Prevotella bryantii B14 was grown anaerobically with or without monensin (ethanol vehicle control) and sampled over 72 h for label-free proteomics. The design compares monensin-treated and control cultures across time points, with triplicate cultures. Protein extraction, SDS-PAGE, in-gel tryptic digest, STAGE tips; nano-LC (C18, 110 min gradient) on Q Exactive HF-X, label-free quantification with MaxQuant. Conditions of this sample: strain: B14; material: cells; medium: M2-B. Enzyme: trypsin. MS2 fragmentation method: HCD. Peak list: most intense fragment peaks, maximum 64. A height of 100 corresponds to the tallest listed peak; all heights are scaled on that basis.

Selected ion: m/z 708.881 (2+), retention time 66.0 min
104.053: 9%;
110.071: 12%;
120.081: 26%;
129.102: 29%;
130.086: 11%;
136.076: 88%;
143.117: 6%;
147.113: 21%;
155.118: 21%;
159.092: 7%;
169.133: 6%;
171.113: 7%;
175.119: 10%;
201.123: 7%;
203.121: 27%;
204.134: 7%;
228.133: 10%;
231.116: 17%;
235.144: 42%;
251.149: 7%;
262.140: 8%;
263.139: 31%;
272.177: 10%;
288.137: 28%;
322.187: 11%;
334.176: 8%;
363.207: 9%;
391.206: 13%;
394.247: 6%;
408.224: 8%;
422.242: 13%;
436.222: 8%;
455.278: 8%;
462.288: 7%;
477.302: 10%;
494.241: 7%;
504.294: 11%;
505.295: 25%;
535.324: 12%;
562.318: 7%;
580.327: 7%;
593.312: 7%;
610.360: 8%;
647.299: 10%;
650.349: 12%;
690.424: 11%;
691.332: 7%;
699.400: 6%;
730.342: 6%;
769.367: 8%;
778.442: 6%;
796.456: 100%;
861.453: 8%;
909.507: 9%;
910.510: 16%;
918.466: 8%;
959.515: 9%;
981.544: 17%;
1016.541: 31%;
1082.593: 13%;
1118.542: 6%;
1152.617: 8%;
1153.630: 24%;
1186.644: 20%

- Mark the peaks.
  147.113 y1 | 262.140 y2 | 699.400 y7 | 796.456 y8 | 959.515 y9 | 1016.541 y10 | 1186.644 y12 | 231.116 b2 | 288.137 b3 | 129.102 y1-H2O | 130.086 y1-NH3 | 778.442 y8-H2O | 203.121 a2 | 143.117 int(GL-CO) | 171.113 int(GL) | 228.133 int(GLG) | 334.176 int(LGY) | 422.242 int(PGGPI) | 535.324 int(PGGPII) | 104.053 M immonium | 136.076 Y immonium

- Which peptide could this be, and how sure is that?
  VMGLGYPGGPIIDK
Confidence in the match: very high

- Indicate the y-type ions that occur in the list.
  y1, y2, y7, y8, y9, y10 and y12.

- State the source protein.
  tRNA N6-adenosine threonylcarbamoyltransferase (tsaD, D8DXX2), residues 181 to 194.

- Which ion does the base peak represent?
  For m/z 796.456, the assignment is y8: the last 8 residues (PGGPIIDK), charge 1+.

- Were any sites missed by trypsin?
  None present.